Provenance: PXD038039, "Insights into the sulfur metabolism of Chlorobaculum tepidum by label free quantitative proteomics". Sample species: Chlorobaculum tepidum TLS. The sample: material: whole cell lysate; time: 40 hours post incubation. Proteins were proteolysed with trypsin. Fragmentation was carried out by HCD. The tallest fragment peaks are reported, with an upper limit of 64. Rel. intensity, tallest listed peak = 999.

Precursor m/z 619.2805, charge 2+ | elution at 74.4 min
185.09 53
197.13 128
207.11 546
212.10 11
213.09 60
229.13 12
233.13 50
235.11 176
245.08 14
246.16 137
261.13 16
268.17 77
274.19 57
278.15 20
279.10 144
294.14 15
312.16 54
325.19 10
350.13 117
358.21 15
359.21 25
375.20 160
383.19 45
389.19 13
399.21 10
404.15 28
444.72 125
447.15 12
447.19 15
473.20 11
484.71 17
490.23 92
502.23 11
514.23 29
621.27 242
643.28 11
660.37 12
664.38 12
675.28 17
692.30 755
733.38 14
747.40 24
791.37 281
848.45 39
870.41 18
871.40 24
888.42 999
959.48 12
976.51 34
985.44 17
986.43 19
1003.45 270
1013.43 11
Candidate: AYDPVAMDEAR, probability 99%
PTMs: none
Monoisotopic mass: 1236.5445 Da
Precursor error: +1.6 ppm
Intensity explained: 91%
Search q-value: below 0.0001
Protein: UDP-glucose 6-dehydrogenase (CT1177, Q8KD77)
Observed mass: 1236.546 Da
Fragment ions: 888.42 is y8, 692.30 is y6, 207.11 is a2, 791.37 is y7, 1003.45 is y9, 621.27 is y5, 235.11 is b2, 375.20 is y3, 279.10 is internal-YD, 246.16 is y2, 197.13 is internal-PV, 444.72 is y8²⁺, 350.13 is b3, 490.23 is y4, 268.17 is internal-PVA, 213.09 is internal-DP, 312.16 is internal-DPV, 185.09 is internal-DP-CO, 383.19 is internal-DPVA, 514.23 is internal-PVAMD, 871.40 is y8-NH3, 986.43 is y9-NH3, 870.41 is y8-H2O, 985.44 is y9-H2O, 675.28 is y6-NH3, 447.19 is b4, 245.08 is internal-DE, 229.13 is y2-NH3, 447.15 is internal-AMDE, 643.28 is internal-PVAMDE, 473.20 is y4-NH3, 502.23 is y9²⁺, 399.21 is internal-PVAM
Probably co-isolated: M(ox)LQTSAISDVR (2+, m/z 618.82): 261.13 is b2, 274.19 is y2, 389.19 is b3, 660.37 is y6, 747.40 is y7, 848.45 is y8, 976.51 is y9